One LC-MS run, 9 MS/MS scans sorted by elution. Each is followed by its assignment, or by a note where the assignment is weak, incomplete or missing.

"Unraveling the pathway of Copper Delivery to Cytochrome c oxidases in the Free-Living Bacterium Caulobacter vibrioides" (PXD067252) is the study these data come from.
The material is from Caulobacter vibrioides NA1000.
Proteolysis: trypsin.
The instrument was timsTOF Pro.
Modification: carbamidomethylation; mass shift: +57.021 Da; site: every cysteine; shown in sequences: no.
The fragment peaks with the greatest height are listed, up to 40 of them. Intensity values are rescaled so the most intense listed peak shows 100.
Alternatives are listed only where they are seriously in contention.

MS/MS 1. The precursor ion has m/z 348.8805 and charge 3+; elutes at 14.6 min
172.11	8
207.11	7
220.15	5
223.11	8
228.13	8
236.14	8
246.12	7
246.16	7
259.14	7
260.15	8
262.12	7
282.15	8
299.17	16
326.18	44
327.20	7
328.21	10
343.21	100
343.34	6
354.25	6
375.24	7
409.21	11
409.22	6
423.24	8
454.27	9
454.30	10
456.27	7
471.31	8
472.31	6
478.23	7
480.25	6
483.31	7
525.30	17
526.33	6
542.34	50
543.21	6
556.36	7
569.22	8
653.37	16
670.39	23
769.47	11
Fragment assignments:
343.21  y3
542.34  y5
326.18  y3-NH3
670.39  y6
653.37  y6-NH3
769.47  y7
172.11  y3²⁺
246.16  y2
259.14  b2-NH3
375.24  b3
Likeliest peptide: FKVQAKPAR
Certainty: very strong
Calculated monoisotopic mass: 1043.6240 Da; Source protein: DNA-binding protein HU (CCNA_02416, A0A0H3CAE3); Residues: 51-59; Species: Caulobacter vibrioides

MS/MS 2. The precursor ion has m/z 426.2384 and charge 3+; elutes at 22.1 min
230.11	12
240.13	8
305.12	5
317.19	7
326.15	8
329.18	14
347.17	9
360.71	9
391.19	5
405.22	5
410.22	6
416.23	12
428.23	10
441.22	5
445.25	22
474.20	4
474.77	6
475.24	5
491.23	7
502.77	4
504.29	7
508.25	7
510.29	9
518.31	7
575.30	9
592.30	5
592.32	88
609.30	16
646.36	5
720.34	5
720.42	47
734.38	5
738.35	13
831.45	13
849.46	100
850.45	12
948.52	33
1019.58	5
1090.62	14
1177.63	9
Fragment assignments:
849.46  y7
592.32  y5
720.42  y6
948.52  y8
445.25  y4
1090.62  y10
329.18  b4
831.45  y7-H2O
230.11  internal-SAA
416.23  y7-H2O²⁺
428.23  y4-NH3
1177.63  y11
510.29  y9²⁺
347.17  internal-FQA
575.30  y5-NH3
360.71  y6²⁺
240.13  b3-H2O
317.19  y3
474.77  y8²⁺
1019.58  y9
Likeliest peptide: VSAAVEKFQAAR
Certainty: very strong
Calculated monoisotopic mass: 1275.6935 Da; Source protein: PHB granule-associated protein, phasin2 (CCNA_02242, A0A0H3CBK2); Residues: 133-144; Species: Caulobacter vibrioides

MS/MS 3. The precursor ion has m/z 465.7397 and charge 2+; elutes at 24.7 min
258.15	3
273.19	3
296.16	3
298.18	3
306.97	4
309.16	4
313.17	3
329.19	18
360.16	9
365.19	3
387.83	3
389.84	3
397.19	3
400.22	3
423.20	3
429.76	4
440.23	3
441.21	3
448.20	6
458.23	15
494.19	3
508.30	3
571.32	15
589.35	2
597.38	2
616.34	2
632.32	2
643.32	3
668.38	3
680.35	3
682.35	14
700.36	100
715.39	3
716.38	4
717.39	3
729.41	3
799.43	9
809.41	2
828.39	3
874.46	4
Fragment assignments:
700.36  y6
329.19  y3
458.23  y4
571.32  y5
682.35  y6-H2O
360.16  b3
799.43  y7
440.23  y4-H2O
400.22  y7²⁺
441.21  y4-NH3
Likeliest peptide: MVEIEPGR
Certainty: very strong
Calculated monoisotopic mass: 929.4641 Da; Source protein: Alpha/beta hydrolase family protein (CCNA_03409, A0A0H3CD12); Residues: 38-45; Species: Caulobacter vibrioides

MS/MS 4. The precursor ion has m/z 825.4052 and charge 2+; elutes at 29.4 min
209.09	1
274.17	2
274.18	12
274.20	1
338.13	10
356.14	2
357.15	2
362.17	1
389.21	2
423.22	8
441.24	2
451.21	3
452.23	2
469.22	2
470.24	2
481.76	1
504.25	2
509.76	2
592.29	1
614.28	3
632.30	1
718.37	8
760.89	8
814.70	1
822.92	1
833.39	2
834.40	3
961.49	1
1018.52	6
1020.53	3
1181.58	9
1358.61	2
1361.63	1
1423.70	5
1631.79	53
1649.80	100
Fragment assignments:
1649.80  parent
274.18  y2
338.13  b3-H2O
1181.58  y10
760.89  y13²⁺
718.37  y6
1018.52  y9
1423.70  y12
614.28  b5-H2O
451.21  b4-H2O
504.25  y4
389.21  y3
469.22  b4
509.76  y9²⁺
1358.61  b12-H2O
833.39  y7
632.30  b5
209.09  b2-H2O
961.49  y8
Likeliest peptide: EPEIYGKDTLDDVR
Certainty: very strong
Calculated monoisotopic mass: 1648.7944 Da; Source protein: 3-dehydroquinate dehydratase (aroQ, B8GWN2); Residues: 20-33; Species: Caulobacter vibrioides

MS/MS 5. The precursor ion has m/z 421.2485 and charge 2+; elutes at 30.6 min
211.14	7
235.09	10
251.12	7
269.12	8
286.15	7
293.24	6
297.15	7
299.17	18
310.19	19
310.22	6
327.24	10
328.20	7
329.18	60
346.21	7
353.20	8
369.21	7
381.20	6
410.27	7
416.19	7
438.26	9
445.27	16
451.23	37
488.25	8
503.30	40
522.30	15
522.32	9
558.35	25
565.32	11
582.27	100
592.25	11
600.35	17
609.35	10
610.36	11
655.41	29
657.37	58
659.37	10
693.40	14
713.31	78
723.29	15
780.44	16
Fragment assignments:
329.18  y3-NH3
655.41  y6
558.35  y5
445.27  y4
328.20  y3-H2O
346.21  y3
Likeliest peptide: WPIVQAK
Certainty: very strong
Calculated monoisotopic mass: 840.4858 Da; Source protein: Haloacid dehalogenase superfamily, subfamily IA (CCNA_03429, A0A0H3CEW8); Residues: 119-125; Species: Caulobacter vibrioides

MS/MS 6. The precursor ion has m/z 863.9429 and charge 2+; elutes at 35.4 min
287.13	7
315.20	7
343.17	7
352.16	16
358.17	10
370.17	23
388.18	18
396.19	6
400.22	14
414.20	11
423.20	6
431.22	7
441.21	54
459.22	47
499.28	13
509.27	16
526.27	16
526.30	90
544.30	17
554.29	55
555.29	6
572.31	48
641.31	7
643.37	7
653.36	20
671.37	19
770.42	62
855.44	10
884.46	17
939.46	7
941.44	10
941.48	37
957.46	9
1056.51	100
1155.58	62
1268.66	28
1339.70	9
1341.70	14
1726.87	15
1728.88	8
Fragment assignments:
1056.51  y10
526.30  y5
1155.58  y11
770.42  y7
554.29  b7-H2O
441.21  b6-H2O
572.31  b7
459.22  b6
941.48  y9
1268.66  y12
370.17  b5-H2O
653.36  b8-H2O
671.37  b8
388.18  b5
884.46  y8
509.27  y5-NH3
1726.87  parent
1339.70  y13
957.46  b11
315.20  y3
431.22  a6
939.46  b11-H2O
287.13  internal-ASGA
Likeliest peptide: TASGAALVDGNPFPNAPK
Certainty: very strong
Calculated monoisotopic mass: 1725.8686 Da; Source protein: TonB-dependent receptor (CCNA_02048, A0A0H3C9P0); Residues: 606-623; Species: Caulobacter vibrioides

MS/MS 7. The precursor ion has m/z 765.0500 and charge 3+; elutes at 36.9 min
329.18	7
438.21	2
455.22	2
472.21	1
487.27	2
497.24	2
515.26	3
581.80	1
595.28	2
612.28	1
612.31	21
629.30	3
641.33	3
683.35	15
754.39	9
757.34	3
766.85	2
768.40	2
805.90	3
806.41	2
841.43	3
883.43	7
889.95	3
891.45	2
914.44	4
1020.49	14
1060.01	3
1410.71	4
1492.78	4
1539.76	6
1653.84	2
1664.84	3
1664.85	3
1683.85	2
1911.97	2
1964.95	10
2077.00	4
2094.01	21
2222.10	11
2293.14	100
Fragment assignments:
2293.14  parent
2094.01  y19
612.31  y6
683.35  y7
1020.49  y10
2222.10  y20
1964.95  y18
754.39  y8
329.18  b3
883.43  y9
1539.76  b13
1410.71  b12
1492.78  y14
914.44  b8
841.43  b15²⁺
805.90  b14²⁺
629.30  b5
515.26  b4
1664.84  y16
889.95  b16²⁺
1060.01  b20²⁺
595.28  y6-NH3
487.27  a4
497.24  b4-H2O
612.28  b5-NH3
Likeliest peptide: AKEWNGDLVFLHEAAPGPADR
Certainty: very strong
Calculated monoisotopic mass: 2292.1287 Da; Source protein: DNA mismatch repair protein MutS (mutS, Q9AC54); Residues: 790-810; Species: Caulobacter vibrioides

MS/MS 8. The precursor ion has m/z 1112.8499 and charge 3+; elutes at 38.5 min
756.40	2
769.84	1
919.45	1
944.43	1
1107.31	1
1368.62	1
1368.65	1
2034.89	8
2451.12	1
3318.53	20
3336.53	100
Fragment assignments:
3336.53  parent
2034.89  y17
756.40  y7
2451.12  y21
919.45  y8
769.84  y13-H2O²⁺
Likeliest peptide: QAMAAQGLDGFLVPHEDEHQNEYLPAANDR
Certainty: weak

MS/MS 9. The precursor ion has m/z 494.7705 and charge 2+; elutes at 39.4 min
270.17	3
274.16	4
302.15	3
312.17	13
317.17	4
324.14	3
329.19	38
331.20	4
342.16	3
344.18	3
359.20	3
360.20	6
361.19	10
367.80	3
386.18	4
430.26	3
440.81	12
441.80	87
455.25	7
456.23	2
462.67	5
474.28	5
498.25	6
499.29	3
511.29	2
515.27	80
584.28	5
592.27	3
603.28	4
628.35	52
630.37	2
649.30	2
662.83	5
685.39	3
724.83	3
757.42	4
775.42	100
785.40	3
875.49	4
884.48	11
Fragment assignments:
775.42  y6
515.27  y4
628.35  y5
329.19  y3
312.17  y3-NH3
361.19  b3
498.25  y4-NH3
474.28  b4
Likeliest peptide: NVFLWPGR
Certainty: very strong
Calculated monoisotopic mass: 987.5290 Da; Source protein: Biosynthetic peptidoglycan transglycosylase (mtgA, B8GYX9); Residues: 115-122; Species: Caulobacter vibrioides